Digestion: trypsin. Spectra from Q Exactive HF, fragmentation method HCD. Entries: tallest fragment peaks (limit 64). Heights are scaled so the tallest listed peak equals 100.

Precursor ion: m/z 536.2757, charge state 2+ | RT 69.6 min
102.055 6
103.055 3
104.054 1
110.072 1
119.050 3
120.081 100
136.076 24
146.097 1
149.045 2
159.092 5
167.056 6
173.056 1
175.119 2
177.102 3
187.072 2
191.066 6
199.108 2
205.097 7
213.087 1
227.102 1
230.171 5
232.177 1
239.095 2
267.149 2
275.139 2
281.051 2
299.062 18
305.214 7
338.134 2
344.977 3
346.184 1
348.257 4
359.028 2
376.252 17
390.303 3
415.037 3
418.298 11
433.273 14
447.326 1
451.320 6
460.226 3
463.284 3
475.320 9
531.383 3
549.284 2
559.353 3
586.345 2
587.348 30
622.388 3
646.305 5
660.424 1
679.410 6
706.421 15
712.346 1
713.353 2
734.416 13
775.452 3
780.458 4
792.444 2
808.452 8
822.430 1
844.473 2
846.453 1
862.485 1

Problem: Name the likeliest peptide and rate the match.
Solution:
1. [+304.2071]-AGPGFFGN[+0.9840]: almost certain, 98%

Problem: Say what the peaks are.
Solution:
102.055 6 ?
103.055 3 ?
104.054 1 ?
110.072 1 ?
119.050 3 ?
120.081 100 Imm-F
136.076 24 ?
146.097 1 ?
149.045 2 ?
159.092 5 ?
167.056 6 ?
173.056 1 y2-H2O
175.119 2 ?
177.102 3 int(GF-CO)
187.072 2 ?
191.066 6 y2
199.108 2 ?
205.097 7 int(GF)
213.087 1 ?
227.102 1 ?
230.171 5 ?
232.177 1 ?
239.095 2 ?
267.149 2 ?
275.139 2 ?
281.051 2 ?
299.062 18 ?
305.214 7 whole tag
338.134 2 y3
344.977 3 ?
346.184 1 ?
348.257 4 a1
359.028 2 ?
376.252 17 b1
390.303 3 ?
415.037 3 ?
418.298 11 ?
433.273 14 b2
447.326 1 ?
451.320 6 ?
460.226 3 ?
463.284 3 ?
475.320 9 ?
531.383 3 ?
549.284 2 ?
559.353 3 a4
586.345 2 ?
587.348 30 b4
622.388 3 ?
646.305 5 ?
660.424 1 ?
679.410 6 ?
706.421 15 a5
712.346 1 ?
713.353 2 ?
734.416 13 b5
775.452 3 ?
780.458 4 ?
792.444 2 ?
808.452 8 ?
822.430 1 ?
844.473 2 ?
846.453 1 ?
862.485 1 ?

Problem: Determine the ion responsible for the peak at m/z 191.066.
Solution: Peak m/z 191.066 -> y2: the last 2 residues (GN), charge 1+.

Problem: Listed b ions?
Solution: b1, b2, b4 and b5.

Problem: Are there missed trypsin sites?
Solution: None were missed.

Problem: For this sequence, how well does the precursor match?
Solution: Theoretical m/z = 536.2752, thus error = +1.0 ppm.